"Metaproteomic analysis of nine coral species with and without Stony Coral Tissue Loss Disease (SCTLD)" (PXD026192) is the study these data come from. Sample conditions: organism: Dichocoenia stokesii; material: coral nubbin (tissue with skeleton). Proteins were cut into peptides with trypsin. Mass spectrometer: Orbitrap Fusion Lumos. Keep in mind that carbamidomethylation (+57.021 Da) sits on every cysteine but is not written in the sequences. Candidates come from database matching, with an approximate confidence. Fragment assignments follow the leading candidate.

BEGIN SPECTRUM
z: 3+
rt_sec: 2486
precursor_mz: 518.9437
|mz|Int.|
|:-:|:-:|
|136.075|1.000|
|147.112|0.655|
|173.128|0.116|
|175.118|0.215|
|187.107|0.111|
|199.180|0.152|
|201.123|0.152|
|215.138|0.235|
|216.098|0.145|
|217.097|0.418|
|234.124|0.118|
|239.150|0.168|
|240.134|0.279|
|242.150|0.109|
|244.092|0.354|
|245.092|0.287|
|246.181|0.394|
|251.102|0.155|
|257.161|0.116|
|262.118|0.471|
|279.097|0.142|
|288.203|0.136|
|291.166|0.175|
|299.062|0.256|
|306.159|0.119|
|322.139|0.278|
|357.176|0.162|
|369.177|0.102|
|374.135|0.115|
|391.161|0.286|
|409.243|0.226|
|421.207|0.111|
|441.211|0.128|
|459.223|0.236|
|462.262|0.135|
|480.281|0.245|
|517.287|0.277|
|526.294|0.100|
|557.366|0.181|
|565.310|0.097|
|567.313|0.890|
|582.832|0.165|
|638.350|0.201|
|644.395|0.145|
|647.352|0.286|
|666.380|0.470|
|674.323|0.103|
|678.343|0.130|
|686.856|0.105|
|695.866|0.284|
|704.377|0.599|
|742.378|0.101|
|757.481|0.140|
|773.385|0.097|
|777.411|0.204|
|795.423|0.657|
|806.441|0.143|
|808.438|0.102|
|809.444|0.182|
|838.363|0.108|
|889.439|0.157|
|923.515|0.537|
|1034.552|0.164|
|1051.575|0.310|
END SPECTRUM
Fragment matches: none made
Suggested sequence: unknown
Observed mass: 1553.809 Da